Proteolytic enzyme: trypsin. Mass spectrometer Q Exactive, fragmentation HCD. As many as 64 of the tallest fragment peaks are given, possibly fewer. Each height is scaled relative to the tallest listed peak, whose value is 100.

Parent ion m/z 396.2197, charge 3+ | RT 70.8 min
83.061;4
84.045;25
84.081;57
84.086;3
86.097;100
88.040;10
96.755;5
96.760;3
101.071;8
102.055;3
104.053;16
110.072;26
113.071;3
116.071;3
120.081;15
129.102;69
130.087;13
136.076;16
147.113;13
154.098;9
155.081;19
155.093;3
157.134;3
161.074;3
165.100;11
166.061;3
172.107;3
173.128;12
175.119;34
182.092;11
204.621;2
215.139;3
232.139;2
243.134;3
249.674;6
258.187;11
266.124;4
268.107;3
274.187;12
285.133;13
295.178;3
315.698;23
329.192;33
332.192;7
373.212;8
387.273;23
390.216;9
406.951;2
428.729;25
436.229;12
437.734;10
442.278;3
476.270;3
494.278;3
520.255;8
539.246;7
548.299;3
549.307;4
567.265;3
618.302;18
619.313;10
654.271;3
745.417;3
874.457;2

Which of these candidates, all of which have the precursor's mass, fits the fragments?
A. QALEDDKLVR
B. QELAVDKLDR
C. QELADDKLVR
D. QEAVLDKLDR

Candidate A: QALEDDKLVR. b and y ions with a match: 10 for A, 3 for B, 7 for C and 1 for D.

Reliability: 0.99
Annotation:
y1 +R: 175.119
y2 +V: 274.187
y3 +L: 387.273
y4(2+) +K: 258.187
y5(2+) +D: 315.698
y6 +D: 745.417
y6(2+): 373.212
y7 +E: 874.457
y7(2+): 437.734
y8(2+) +L: 494.278
y4-NH3(2+): 249.674
y7-H2O(2+): 428.729
b2-H2O: 182.092
b3-H2O: 295.178
b5-H2O: 539.246
b6-H2O: 654.271
a1: 101.071
a2: 172.107
parent-H2O(3+): 390.216
immonium E-H2O: 84.045
immonium K-NH3: 84.081
immonium L/I: 86.097
immonium D: 88.040
immonium E: 102.055